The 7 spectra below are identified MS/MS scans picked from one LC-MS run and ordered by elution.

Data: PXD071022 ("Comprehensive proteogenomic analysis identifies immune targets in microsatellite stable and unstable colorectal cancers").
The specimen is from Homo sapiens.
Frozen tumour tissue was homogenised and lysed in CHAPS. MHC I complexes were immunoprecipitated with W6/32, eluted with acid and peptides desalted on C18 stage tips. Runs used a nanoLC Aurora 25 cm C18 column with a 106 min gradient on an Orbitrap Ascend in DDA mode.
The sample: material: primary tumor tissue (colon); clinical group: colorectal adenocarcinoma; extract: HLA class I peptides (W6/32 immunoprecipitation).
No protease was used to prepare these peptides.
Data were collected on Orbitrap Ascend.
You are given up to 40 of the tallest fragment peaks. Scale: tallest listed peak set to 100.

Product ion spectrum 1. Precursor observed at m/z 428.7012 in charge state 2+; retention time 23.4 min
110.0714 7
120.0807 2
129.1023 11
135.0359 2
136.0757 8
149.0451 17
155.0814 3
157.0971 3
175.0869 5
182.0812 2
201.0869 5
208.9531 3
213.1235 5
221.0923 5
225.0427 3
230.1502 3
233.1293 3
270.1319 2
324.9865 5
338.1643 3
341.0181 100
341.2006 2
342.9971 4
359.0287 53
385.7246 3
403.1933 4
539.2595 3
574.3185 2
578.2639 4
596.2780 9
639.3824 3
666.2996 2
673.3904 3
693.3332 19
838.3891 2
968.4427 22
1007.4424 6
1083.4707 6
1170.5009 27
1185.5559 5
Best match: YPGPGGHTA (prob. 99%)
Precursor mass error: +0.4 ppm
Annotated peaks:
110.0714 7 imm H
120.0807 2 ?
129.1023 11 ?
135.0359 2 ?
136.0757 8 imm Y
149.0451 17 ?
155.0814 3 ?
157.0971 3 ?
175.0869 5 ?
182.0812 2 ?
201.0869 5 ?
208.9531 3 ?
213.1235 5 ?
221.0923 5 ?
225.0427 3 ?
230.1502 3 ?
233.1293 3 a2
270.1319 2 y6^2
324.9865 5 ?
338.1643 3 y8-H2O^2
341.0181 100 ?
341.2006 2 ?
342.9971 4 ?
359.0287 53 ?
385.7246 3 ?
403.1933 4 ?
539.2595 3 y6
574.3185 2 ?
578.2639 4 y7-H2O
596.2780 9 y7
639.3824 3 ?
666.2996 2 b7
673.3904 3 ?
693.3332 19 y8
838.3891 2 ?
968.4427 22 ?
1007.4424 6 ?
1083.4707 6 ?
1170.5009 27 ?
1185.5559 5 ?

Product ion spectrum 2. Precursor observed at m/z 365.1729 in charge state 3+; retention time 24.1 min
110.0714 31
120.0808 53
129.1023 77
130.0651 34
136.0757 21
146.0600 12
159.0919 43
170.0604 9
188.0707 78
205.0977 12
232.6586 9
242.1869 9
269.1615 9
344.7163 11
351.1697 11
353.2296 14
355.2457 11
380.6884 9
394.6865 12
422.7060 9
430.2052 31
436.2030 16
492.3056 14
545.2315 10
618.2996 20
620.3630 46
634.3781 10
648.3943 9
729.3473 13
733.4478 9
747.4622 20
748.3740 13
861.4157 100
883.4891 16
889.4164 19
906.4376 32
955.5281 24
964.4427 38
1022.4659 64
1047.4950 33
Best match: ASRDDRSTW (prob. 99%)
Precursor mass error: +1.9 ppm
Annotated peaks:
110.0714 31 ?
120.0808 53 ?
129.1023 77 ?
130.0651 34 ?
136.0757 21 ?
146.0600 12 ?
159.0919 43 imm W
170.0604 9 ?
188.0707 78 ?
205.0977 12 y1
232.6586 9 ?
242.1869 9 ?
269.1615 9 ?
344.7163 11 ?
351.1697 11 b6^2
353.2296 14 ?
355.2457 11 ?
380.6884 9 ?
394.6865 12 b7^2
422.7060 9 ?
430.2052 31 b4
436.2030 16 b8-H2O^2
492.3056 14 ?
545.2315 10 b5
618.2996 20 ?
620.3630 46 ?
634.3781 10 ?
648.3943 9 ?
729.3473 13 ?
733.4478 9 ?
747.4622 20 ?
748.3740 13 ?
861.4157 100 a8
883.4891 16 ?
889.4164 19 b8
906.4376 32 ?
955.5281 24 ?
964.4427 38 ?
1022.4659 64 y8
1047.4950 33 ?

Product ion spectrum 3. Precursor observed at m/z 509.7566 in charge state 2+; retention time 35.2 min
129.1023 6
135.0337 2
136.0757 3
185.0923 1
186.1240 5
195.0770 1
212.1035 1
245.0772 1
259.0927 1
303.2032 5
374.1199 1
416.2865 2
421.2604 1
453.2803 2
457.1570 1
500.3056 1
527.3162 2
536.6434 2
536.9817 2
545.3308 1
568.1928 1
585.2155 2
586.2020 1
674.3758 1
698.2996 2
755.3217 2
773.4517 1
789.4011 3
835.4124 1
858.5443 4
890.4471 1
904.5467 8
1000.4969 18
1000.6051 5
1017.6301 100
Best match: QTDEEIGKV (prob. 90%)
Precursor mass error: +0.8 ppm
Annotated peaks:
129.1023 6 ?
135.0337 2 ?
136.0757 3 ?
185.0923 1 ?
186.1240 5 ?
195.0770 1 ?
212.1035 1 b2-H2O
245.0772 1 ?
259.0927 1 ?
303.2032 5 y3
374.1199 1 ?
416.2865 2 y4
421.2604 1 ?
453.2803 2 ?
457.1570 1 b4-NH3
500.3056 1 ?
527.3162 2 y5-H2O
536.6434 2 ?
536.9817 2 ?
545.3308 1 y5
568.1928 1 ?
585.2155 2 b5-H2O
586.2020 1 b5-NH3
674.3758 1 y6
698.2996 2 b6-H2O
755.3217 2 b7-H2O
773.4517 1 ?
789.4011 3 y7
835.4124 1 ?
858.5443 4 ?
890.4471 1 y8
904.5467 8 ?
1000.4969 18 ?
1000.6051 5 ?
1017.6301 100 ?

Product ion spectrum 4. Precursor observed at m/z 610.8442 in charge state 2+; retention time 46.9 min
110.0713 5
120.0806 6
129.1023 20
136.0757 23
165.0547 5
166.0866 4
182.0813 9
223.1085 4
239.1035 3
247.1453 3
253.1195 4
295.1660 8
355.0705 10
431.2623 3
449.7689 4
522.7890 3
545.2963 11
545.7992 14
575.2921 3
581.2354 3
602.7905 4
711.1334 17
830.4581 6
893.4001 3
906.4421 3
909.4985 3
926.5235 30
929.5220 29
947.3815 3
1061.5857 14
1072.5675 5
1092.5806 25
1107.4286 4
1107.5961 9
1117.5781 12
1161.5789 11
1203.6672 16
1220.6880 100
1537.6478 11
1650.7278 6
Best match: KYVERIHYI (prob. 99%)
Precursor mass error: +2.1 ppm
Annotated peaks:
110.0713 5 imm H
120.0806 6 ?
129.1023 20 ?
136.0757 23 imm Y
165.0547 5 ?
166.0866 4 ?
182.0813 9 ?
223.1085 4 ?
239.1035 3 ?
247.1453 3 ?
253.1195 4 ?
295.1660 8 y2
355.0705 10 ?
431.2623 3 ?
449.7689 4 ?
522.7890 3 ?
545.2963 11 b8^2
545.7992 14 b8^2 iso1
575.2921 3 ?
581.2354 3 ?
602.7905 4 ?
711.1334 17 ?
830.4581 6 y6
893.4001 3 ?
906.4421 3 ?
909.4985 3 b7-NH3
926.5235 30 b7
929.5220 29 y7
947.3815 3 ?
1061.5857 14 ?
1072.5675 5 b8-NH3
1092.5806 25 y8
1107.4286 4 ?
1107.5961 9 ?
1117.5781 12 ?
1161.5789 11 ?
1203.6672 16 ?
1220.6880 100 parent
1537.6478 11 ?
1650.7278 6 ?

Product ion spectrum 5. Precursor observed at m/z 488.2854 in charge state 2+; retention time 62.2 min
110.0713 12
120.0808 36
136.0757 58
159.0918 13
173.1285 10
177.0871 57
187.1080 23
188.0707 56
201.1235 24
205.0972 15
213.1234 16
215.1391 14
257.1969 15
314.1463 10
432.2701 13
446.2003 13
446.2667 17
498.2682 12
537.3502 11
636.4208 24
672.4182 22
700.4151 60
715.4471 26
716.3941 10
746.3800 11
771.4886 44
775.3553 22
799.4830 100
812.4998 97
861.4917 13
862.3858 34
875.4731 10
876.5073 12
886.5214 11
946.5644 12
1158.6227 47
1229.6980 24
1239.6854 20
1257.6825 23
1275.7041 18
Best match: YPVRLAVSA (prob. 99%)
Precursor mass error: +1.4 ppm
Annotated peaks:
110.0713 12 ?
120.0808 36 ?
136.0757 58 imm Y
159.0918 13 ?
173.1285 10 ?
177.0871 57 y2
187.1080 23 ?
188.0707 56 ?
201.1235 24 ?
205.0972 15 ?
213.1234 16 ?
215.1391 14 ?
257.1969 15 ?
314.1463 10 ?
432.2701 13 ?
446.2003 13 ?
446.2667 17 ?
498.2682 12 ?
537.3502 11 int. PVRLA
636.4208 24 int. PVRLAV
672.4182 22 a6
700.4151 60 b6
715.4471 26 y7
716.3941 10 ?
746.3800 11 ?
771.4886 44 a7
775.3553 22 ?
799.4830 100 b7
812.4998 97 y8
861.4917 13 ?
862.3858 34 ?
875.4731 10 ?
876.5073 12 ?
886.5214 11 b8
946.5644 12 ?
1158.6227 47 ?
1229.6980 24 ?
1239.6854 20 ?
1257.6825 23 ?
1275.7041 18 ?

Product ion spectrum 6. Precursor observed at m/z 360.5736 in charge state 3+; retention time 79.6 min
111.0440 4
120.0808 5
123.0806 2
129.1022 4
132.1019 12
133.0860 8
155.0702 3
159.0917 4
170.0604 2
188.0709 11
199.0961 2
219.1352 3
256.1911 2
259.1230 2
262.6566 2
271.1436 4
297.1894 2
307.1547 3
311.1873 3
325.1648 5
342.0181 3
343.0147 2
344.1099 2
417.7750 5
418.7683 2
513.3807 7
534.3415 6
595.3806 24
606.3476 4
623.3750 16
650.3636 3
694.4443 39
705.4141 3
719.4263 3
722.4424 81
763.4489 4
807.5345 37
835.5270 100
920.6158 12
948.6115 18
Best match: RRPNVVLLL (prob. 99%)
Precursor mass error: +1.4 ppm
Annotated peaks:
111.0440 4 ?
120.0808 5 ?
123.0806 2 ?
129.1022 4 ?
132.1019 12 y1
133.0860 8 ?
155.0702 3 ?
159.0917 4 ?
170.0604 2 ?
188.0709 11 ?
199.0961 2 ?
219.1352 3 ?
256.1911 2 ?
259.1230 2 ?
262.6566 2 b4^2
271.1436 4 ?
297.1894 2 ?
307.1547 3 ?
311.1873 3 ?
325.1648 5 ?
342.0181 3 ?
343.0147 2 ?
344.1099 2 ?
417.7750 5 ?
418.7683 2 ?
513.3807 7 ?
534.3415 6 ?
595.3806 24 a5
606.3476 4 b5-NH3
623.3750 16 b5
650.3636 3 ?
694.4443 39 a6
705.4141 3 b6-NH3
719.4263 3 ?
722.4424 81 b6
763.4489 4 ?
807.5345 37 a7
835.5270 100 b7
920.6158 12 a8
948.6115 18 b8

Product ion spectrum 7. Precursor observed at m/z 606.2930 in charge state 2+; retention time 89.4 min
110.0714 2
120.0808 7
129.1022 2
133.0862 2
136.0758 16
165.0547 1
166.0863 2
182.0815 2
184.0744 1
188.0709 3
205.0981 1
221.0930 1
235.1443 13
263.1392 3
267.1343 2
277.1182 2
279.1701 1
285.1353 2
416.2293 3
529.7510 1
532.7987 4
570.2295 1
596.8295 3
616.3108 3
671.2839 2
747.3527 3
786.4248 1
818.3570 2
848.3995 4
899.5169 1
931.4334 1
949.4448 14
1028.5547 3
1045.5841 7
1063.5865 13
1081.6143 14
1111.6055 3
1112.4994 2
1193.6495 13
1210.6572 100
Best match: VYTTMAEHFL (prob. 99%)
Precursor mass error: +1.8 ppm
Annotated peaks:
110.0714 2 imm H
120.0808 7 imm F
129.1022 2 ?
133.0862 2 ?
136.0758 16 imm Y
165.0547 1 ?
166.0863 2 ?
182.0815 2 ?
184.0744 1 ?
188.0709 3 ?
205.0981 1 ?
221.0930 1 ?
235.1443 13 a2
263.1392 3 b2
267.1343 2 ?
277.1182 2 ?
279.1701 1 y2
285.1353 2 ?
416.2293 3 y3
529.7510 1 ?
532.7987 4 ?
570.2295 1 ?
596.8295 3 ?
616.3108 3 y5
671.2839 2 ?
747.3527 3 y6
786.4248 1 ?
818.3570 2 ?
848.3995 4 y7
899.5169 1 ?
931.4334 1 y8-H2O
949.4448 14 y8
1028.5547 3 ?
1045.5841 7 ?
1063.5865 13 ?
1081.6143 14 ?
1111.6055 3 ?
1112.4994 2 y9
1193.6495 13 ?
1210.6572 100 ?